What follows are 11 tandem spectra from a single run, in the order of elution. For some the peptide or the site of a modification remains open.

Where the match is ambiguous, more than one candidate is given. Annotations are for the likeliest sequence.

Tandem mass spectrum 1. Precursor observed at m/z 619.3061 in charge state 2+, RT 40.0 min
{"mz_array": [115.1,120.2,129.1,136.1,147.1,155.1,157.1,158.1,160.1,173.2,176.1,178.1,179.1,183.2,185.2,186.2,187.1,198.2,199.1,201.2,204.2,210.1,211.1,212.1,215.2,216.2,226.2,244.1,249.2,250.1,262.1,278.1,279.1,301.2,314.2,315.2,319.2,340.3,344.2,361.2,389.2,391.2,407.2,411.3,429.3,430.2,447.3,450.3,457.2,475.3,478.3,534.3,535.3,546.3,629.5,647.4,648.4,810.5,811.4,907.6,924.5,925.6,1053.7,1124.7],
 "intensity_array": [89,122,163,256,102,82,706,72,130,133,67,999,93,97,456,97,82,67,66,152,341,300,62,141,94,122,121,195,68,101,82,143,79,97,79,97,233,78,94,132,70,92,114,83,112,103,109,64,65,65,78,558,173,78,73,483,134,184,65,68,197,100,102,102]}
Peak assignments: y1-H2O 129.1, Y immonium 136.1, y1 147.1, a2 157.1, b2 185.2, y2 204.2, y3-H2O 301.2, b3 314.2, y3 319.2, b4-NH3 411.3, y4-H2O 429.3, y4 447.3, y5 534.3, y5 iso1 535.3, y6-H2O 629.5, y6 647.4, y6 iso1 648.4, y7 810.5, y7 iso1 811.4, y8-NH3 907.6, y8 924.5, y8 iso1 925.6, y9 1053.7, y10 1124.7
Sequence: LAENYLSQDGK (confidence 99%)
Modified residues: none; Elemental formula: C53H84N14O20; Calculated mass: 1236.5986 Da; Explained intensity: 50%

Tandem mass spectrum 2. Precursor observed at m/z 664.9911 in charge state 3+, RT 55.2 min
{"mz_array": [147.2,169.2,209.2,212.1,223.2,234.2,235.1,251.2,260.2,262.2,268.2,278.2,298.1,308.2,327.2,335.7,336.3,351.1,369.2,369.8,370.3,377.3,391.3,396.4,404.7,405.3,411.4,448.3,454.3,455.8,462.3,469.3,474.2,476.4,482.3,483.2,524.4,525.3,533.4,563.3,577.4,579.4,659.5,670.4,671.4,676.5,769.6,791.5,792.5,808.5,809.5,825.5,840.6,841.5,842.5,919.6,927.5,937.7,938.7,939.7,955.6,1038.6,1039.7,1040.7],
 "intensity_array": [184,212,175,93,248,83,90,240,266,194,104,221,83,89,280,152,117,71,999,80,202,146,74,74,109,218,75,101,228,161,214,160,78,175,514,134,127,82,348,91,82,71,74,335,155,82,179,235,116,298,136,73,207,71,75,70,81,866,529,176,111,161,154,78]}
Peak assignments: y1 147.2, y2 262.2, y6^2+ 335.7, b3-H2O 351.1, b3 369.2, b7^2+ 404.7, a4 454.3, y4 462.3, y9^2+ 469.3, b4 482.3, b4 iso1 483.2, y5 533.4, b10^2+ 577.4, b5 579.4, y6 670.4, y6 iso1 671.4, y7 769.6, b7 808.5, b7 iso1 809.5, y8 840.6, y8 iso1 841.5, y9-H2O 919.6, a8 927.5, y9 937.7, y9 iso1 938.7, b8 955.6, y10 1038.6
Sequence: AC[Carbamidomethyl]HLPNDFTPAVHASLDK (confidence 99%)
Modified residues: carbamidomethylation on C2; Elemental formula: C87H133N25O27S; Calculated mass: 1991.9523 Da; Explained intensity: 57%

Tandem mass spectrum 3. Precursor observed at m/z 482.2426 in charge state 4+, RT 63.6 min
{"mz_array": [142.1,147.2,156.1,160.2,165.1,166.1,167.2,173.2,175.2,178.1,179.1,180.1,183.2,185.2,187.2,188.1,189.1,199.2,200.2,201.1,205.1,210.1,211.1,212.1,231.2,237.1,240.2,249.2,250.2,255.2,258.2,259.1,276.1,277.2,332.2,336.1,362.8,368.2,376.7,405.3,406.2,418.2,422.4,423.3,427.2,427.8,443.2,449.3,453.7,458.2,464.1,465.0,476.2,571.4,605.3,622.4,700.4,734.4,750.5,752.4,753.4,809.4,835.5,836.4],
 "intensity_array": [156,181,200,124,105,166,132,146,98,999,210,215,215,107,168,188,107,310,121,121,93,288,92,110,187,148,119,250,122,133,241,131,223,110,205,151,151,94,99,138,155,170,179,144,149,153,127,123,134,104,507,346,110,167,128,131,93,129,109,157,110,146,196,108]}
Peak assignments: none
Sequence: no confident match

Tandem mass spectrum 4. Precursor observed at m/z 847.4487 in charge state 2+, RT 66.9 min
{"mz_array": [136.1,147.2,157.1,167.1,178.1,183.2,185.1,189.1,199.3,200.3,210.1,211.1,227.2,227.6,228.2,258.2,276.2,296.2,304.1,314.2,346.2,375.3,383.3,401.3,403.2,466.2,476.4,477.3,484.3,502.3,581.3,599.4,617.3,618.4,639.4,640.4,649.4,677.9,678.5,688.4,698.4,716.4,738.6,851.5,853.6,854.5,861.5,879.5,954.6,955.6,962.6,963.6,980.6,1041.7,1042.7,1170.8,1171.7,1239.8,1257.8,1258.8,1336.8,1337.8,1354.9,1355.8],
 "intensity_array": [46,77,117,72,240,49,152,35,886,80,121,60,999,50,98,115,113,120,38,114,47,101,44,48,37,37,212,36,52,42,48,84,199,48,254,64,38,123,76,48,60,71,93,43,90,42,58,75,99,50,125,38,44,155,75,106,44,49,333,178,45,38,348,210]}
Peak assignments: Y immonium 136.1, y1 147.2, a2 199.3, b2 227.2, y2-H2O 258.2, y2 276.2, y3 375.3, y4 476.4, y4 iso1 477.3, y5 639.4, y5 iso1 640.4, y12^2+ 677.9, y6 738.6, y7 853.6, y7 iso1 854.5, y8 954.6, y8 iso1 955.6, y9 1041.7, y9 iso1 1042.7, y10 1170.8, y10 iso1 1171.7, y11-H2O 1239.8, y11 1257.8, y11 iso1 1258.8, y12-H2O 1336.8, y12 1354.9, y12 iso1 1355.8
Sequence: ILLPSESTDVYTVEK (confidence 99%)
Modified residues: none; Elemental formula: C76H124N16O27; Calculated mass: 1692.8822 Da; Explained intensity: 64%

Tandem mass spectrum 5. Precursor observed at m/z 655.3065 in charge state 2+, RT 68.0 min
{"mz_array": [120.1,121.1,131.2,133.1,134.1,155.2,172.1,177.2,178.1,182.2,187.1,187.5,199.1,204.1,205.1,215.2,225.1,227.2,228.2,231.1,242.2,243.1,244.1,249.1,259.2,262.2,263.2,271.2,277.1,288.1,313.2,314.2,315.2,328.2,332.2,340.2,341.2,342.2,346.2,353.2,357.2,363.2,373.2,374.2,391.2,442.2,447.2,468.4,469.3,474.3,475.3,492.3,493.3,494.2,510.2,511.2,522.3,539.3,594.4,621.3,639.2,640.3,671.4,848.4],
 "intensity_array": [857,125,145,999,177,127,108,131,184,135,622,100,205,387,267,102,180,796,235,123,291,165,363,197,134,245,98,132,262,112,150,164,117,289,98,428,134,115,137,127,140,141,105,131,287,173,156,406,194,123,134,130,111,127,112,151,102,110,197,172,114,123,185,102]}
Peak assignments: y1 133.1, a2 177.2, b2-H2O 187.1, y2 204.1, b2 205.1, b3-H2O 244.1, b3 262.2, y3-H2O 314.2, y3 332.2, a4 363.2, b4-H2O 373.2, b4 391.2, b6-H2O 621.3, b6 639.2, y6 671.4
Sequence: FGGEFTPELQAN (confidence 98%)
Modified residues: none; Elemental formula: C59H84N14O20; Calculated mass: 1308.5986 Da; Explained intensity: 32%

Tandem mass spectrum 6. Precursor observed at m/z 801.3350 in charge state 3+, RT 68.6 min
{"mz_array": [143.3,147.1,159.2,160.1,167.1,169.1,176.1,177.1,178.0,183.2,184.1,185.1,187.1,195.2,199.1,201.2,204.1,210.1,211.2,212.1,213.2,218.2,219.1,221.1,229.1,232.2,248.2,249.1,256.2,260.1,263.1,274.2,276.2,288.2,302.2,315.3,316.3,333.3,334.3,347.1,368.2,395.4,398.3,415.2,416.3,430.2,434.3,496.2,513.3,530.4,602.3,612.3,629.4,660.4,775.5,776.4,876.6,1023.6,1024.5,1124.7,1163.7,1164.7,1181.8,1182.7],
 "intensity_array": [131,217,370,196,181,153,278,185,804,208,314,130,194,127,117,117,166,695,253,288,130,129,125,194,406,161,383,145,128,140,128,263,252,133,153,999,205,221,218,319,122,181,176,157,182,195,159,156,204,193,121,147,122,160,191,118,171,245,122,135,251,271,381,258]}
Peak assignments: y1 147.1, W immonium 159.2, a2 or y2-NH3 201.2, y2 218.2, b2 229.1, y3 315.3, b3-NH3 398.3, b3 415.2, y4 430.2, b4-NH3 513.3, b4 530.4, b10-H2O^2+ 602.3, b5-NH3 612.3, b5 629.4, y6 660.4, y7 775.5, y7 iso1 776.4, y8 876.6, y9 1023.6, y9 iso1 1024.5, y10 1124.7, y11 1181.8, y11 iso1 1182.7
Sequence: NNWDVC[Carbamidomethyl]ADM[Oxidation]VGTFTDTEDPAK (confidence 99%)
Modified residues: carbamidomethylation on C6 and oxidation on M9; Elemental formula: C100H148N26O39S2; Calculated mass: 2400.9838 Da; Explained intensity: 37%

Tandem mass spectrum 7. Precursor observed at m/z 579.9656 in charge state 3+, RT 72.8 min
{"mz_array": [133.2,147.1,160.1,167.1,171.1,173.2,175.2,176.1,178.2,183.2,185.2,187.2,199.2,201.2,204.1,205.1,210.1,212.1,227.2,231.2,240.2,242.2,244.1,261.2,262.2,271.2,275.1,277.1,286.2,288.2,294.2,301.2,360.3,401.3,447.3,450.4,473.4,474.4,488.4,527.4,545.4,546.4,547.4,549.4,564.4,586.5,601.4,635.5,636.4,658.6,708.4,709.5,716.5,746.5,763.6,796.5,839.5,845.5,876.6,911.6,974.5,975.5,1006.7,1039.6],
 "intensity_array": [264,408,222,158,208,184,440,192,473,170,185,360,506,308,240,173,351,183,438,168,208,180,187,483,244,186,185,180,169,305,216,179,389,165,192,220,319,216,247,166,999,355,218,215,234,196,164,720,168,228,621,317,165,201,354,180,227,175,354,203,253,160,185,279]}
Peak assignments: y1 147.1, a2 171.1, y2-NH3 187.2, b2 199.2, y2 204.1, y3-NH3 244.1, y3 261.2, y4 360.3, y9^2+ 450.4, y5 473.4, y6 586.5, b6 708.4, b6 iso1 709.5, b15^2+ 796.5, b7 839.5, b9 1039.6
Sequence: TPH[Carbamidomethyl]AEDMAELIIVGGK (confidence 45%); TPHAE[Carbamidomethyl]DMAELIIVGGK (confidence 10%); TPHAED[Carbamidomethyl]MAELIIVGGK (confidence 5%); [Carbamidomethyl]-TPHAEDMAELIIVGGK (confidence 5%); anything else (confidence 35%)
These differ only in where the modification sits.

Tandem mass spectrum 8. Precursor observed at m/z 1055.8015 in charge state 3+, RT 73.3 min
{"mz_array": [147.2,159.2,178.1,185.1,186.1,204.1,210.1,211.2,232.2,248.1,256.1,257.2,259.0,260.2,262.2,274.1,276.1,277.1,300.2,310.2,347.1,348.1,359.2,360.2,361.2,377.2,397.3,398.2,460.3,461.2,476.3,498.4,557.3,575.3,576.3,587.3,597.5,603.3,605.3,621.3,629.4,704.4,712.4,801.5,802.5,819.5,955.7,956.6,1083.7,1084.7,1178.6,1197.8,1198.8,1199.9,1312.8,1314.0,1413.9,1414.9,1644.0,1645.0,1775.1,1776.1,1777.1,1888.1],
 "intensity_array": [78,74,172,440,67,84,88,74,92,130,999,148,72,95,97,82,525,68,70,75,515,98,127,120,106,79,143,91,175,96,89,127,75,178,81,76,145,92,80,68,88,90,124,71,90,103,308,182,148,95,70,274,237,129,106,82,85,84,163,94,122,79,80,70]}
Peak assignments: y1 147.2, a2 248.1, b2 276.1, y2 310.2, b3 347.1, y3 397.3, b4 460.3, y4 498.4, b5-H2O 557.3, b5 575.3, b5 iso1 576.3, y5 597.5, b6 704.4, y6 712.4, b7-H2O 801.5, b7 819.5, y9 955.7, y9 iso1 956.6, y10 1083.7, y10 iso1 1084.7, y11 1197.8, y11 iso1 1198.8, y12 1312.8, y12 iso1 1314.0, y13 1413.9, y13 iso1 1414.9, y15 1644.0, y15 iso1 1645.0, y16 1775.1, y16 iso1 1776.1, y17 1888.1
Sequence: DC[Carbamidomethyl]ALDEDTC[Carbamidomethyl]VVIMTETN[Deamidated]NKGSVDVTSYK (confidence 50%); DC[Carbamidomethyl]ALDEDTC[Carbamidomethyl]VVIMTETNN[Deamidated]KGSVDVTSYK (confidence 45%)
These differ only in where the modification sits.

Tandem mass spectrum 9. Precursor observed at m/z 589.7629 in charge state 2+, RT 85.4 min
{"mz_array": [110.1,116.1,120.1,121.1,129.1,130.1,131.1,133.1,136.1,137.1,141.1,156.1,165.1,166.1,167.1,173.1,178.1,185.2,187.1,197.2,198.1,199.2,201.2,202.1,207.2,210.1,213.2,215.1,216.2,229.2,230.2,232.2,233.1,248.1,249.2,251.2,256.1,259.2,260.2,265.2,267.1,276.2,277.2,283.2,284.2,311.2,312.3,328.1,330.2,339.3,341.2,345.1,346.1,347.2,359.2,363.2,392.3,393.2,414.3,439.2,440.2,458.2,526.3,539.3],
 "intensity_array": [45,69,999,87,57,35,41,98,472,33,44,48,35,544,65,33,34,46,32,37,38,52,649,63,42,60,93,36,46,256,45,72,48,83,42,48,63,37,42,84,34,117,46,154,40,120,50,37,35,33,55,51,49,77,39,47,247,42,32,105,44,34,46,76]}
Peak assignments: F immonium 120.1, Y immonium 136.1, y1 166.1, a2 201.2, b2 229.2, y2-NH3 248.1, y2 265.2, b3 392.3, b3 iso1 393.2, b4 539.3
Sequence: DIYFQSC[Carbamidomethyl]VF (confidence 90%); DLYFQSC[Carbamidomethyl]VF (confidence 5%)
Leucine and isoleucine cannot be told apart here.
Modified residues: carbamidomethylation on C7; Elemental formula: C55H75N11O16S; Calculated mass: 1177.5114 Da; Explained intensity: 54%

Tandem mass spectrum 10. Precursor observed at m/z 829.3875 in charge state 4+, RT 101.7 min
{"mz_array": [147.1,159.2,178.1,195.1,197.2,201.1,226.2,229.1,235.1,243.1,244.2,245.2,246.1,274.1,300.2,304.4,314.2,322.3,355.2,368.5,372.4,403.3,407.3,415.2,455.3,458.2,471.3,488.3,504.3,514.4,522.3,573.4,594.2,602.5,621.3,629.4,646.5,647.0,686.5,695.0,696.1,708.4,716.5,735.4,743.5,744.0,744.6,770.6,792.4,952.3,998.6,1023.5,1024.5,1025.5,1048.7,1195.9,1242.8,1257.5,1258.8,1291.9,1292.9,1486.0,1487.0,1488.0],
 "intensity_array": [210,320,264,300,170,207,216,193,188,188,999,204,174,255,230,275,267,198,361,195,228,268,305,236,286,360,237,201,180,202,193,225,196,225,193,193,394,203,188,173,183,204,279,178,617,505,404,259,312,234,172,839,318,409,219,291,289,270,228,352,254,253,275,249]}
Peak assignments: y1 147.1, W immonium 159.2, y2-H2O 226.2, y2 244.2, b5^2+ 368.5, y3 372.4, b3 458.2, y4 471.3, b4 621.3, b10^2+ 629.4, y11^2+ 646.5, y12^2+ 695.0, b5 735.4, y13^2+ 743.5, y6 770.6, b6 792.4, b7 952.3, y8 998.6, b8 1023.5, b8 iso1 1024.5, b10 1257.5, y11 1291.9, y11 iso1 1292.9, y13 1486.0, y13 iso1 1487.0
Sequence: HC[Carbamidomethyl]C[Carbamidomethyl]YNGC[Carbamidomethyl]AYAC[Carbamidomethyl]LEAVPPPPVLDWLVQPK (confidence 99%)
Modified residues: carbamidomethylation on C2, carbamidomethylation on C3, carbamidomethylation on C7 and carbamidomethylation on C11; Elemental formula: C148H220N38O41S4; Calculated mass: 3313.5181 Da; Explained intensity: 46%

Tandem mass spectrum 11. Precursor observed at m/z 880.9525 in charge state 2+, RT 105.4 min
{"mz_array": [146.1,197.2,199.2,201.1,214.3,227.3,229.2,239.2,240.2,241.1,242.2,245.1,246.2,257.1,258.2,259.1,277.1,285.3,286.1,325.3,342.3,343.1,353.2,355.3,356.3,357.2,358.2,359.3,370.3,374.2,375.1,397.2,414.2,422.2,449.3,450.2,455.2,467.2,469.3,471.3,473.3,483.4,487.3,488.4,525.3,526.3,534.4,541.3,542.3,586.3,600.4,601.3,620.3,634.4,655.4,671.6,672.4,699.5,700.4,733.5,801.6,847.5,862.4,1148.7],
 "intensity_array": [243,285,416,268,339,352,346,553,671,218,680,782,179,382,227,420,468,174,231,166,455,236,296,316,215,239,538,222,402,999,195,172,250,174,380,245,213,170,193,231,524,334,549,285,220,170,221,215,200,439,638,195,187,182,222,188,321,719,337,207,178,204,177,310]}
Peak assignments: a2 199.2, b2 227.3, y2 245.1, b3-NH3 325.3, b3 342.3, y3-H2O 355.3, b4 471.3, y4-H2O 483.4, b5 600.4, b5 iso1 601.3, b6 699.5, b6 iso1 700.4
Sequence: ILDEEVFEGDIQQLL (confidence 85%); anything else (confidence 15%)
Modified residues: none; Elemental formula: C79H125N17O28; Calculated mass: 1759.8880 Da; Explained intensity: 24%

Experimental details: The digesting enzyme was trypsin. The experiment used HCD for fragmentation. Fragment m/z values are accurate only to about 0.5.